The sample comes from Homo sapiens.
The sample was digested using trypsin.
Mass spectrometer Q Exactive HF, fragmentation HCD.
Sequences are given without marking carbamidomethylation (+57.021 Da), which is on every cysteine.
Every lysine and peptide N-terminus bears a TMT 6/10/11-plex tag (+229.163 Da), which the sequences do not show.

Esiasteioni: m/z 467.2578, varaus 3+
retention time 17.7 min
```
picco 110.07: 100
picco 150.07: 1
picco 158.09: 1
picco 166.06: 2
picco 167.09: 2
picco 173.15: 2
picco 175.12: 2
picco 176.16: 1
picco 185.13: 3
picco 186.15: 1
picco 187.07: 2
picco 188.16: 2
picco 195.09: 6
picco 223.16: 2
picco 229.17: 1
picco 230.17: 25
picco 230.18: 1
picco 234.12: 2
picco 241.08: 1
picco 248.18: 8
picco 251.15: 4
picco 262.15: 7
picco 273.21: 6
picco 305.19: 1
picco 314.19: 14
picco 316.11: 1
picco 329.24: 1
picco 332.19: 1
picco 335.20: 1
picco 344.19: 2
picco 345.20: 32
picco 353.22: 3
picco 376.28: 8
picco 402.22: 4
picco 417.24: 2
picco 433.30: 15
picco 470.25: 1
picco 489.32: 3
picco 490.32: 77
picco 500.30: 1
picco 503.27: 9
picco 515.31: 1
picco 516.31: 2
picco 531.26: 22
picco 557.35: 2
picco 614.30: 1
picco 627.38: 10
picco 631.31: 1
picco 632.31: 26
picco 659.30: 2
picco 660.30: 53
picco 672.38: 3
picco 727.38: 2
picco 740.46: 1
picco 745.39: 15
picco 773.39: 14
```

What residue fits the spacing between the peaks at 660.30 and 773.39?
Peak-to-peak difference 113.09; matches leucine or isoleucine (L/I), residue mass 113.08.

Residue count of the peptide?
9 amino acid residues.

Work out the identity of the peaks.
376.28 [y1 +K]; 433.30 [y2 +G]; 490.32 [y3 +G]; 627.38 [y4 +H]; 314.19 [y4 2+]; 740.46 [y5 +L]; 345.20 [b1 +N[Deamidated]]; 402.22 [b2 +G]; 531.26 [b3 +E]; 660.30 [b4 +E]; 773.39 [b5 +L]; 503.27 [a3]; 632.31 [a4]; 745.39 [a5]; 167.09 [int. HG-CO]; 187.07 [int. GE]; 195.09 [int. HG]; 223.16 [int. LH-CO]; 251.15 [int. LH]; 316.11 [int. GEE]; 110.07 [immonium H]; 230.17 [cleaved tag]

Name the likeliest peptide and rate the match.
N[Deamidated]GEELHGGK
Reliability: 0.99

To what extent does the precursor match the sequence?
Theory gives m/z 467.2576; the error is then +0.5 ppm.

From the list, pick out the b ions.
b1, b2, b3, b4 and b5.